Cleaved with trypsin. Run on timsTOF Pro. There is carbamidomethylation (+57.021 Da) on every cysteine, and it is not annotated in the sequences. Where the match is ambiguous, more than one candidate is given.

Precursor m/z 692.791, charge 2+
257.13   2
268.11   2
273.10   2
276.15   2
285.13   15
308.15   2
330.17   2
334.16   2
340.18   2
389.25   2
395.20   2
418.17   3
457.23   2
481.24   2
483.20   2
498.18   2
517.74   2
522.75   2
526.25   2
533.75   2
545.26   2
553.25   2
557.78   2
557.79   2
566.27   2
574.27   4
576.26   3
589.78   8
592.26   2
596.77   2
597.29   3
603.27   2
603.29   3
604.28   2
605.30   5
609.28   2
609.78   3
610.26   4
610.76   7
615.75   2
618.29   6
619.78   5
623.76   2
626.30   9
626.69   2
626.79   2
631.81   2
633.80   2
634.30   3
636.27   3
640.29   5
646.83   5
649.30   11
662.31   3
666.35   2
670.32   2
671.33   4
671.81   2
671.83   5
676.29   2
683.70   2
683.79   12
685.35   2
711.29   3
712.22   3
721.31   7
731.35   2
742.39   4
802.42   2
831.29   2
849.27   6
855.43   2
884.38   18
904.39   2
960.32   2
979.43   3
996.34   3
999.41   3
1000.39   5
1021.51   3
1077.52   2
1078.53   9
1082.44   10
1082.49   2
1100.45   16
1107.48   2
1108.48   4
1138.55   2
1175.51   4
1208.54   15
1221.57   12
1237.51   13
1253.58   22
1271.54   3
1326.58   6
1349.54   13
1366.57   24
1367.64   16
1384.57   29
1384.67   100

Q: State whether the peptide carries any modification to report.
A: No, none.

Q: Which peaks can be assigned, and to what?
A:
276.15 y2
721.31 y6
884.38 y7
999.41 y8
1100.45 y9
1237.51 y10
285.13 b2
996.34 b8
1082.44 y9-H2O
610.26 y10-H2O++
483.20 b4-H2O
257.13 a2
683.79 prec-H2O++
1384.57 prec

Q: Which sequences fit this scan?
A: {"FHTDYGCDIEK": 0.99}

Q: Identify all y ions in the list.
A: y2, y6, y7, y8, y9 and y10.

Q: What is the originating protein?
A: Sushi domain-containing protein 2 (LOC106568204, A0A1S3LTC3, Salmo salar), residues 148 to 158; number of other genes with the same peptide: 2.